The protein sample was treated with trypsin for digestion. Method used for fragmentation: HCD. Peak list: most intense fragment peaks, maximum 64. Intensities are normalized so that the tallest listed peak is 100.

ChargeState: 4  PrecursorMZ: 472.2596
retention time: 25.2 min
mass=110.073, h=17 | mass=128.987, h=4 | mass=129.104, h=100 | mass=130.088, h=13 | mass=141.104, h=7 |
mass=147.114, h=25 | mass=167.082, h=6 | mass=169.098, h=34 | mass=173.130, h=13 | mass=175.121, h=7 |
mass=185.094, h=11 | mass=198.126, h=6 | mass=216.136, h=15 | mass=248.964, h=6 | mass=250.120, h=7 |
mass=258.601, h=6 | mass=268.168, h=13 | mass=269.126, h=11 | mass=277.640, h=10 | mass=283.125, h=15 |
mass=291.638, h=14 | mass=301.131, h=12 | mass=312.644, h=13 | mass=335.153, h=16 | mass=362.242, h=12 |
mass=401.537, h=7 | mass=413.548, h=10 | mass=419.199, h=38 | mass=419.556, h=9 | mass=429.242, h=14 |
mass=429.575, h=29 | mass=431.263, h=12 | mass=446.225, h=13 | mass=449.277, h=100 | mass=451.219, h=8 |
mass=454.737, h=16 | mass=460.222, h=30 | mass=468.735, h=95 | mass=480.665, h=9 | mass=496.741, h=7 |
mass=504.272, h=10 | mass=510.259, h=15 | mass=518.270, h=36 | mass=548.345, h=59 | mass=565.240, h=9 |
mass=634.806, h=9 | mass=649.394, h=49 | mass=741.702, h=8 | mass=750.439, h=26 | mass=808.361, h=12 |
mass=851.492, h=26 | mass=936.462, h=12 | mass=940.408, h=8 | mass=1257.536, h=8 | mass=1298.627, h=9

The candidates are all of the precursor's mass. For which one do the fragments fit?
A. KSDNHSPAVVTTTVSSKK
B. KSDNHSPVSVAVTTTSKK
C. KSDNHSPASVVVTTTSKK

A, i.e. KSDNHSPAVVTTTVSSKK.

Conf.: confident
Peak labels: 110.073 is imm(H), 129.104 is y1-H2O, 130.088 is y1-NH3, 141.104 is int PA-CO, 147.114 is y1, 167.082 is int SP-H2O, 169.098 is int PA, 185.094 is int SP, 198.126 is b2-H2O, 216.136 is b2, 268.168 is int PAV, 283.125 is b5-NH3(2+), 291.638 is b5(2+), 335.153 is b6(2+), 362.242 is y3, 419.199 is b8(2+), 431.263 is y4-H2O, 449.277 is y4, 460.222 is b9-NH3(2+), 468.735 is b9(2+), 518.270 is b10(2+), 548.345 is y5, 565.240 is b5-NH3, 649.394 is y6, 750.439 is y7, 851.492 is y8, 936.462 is b9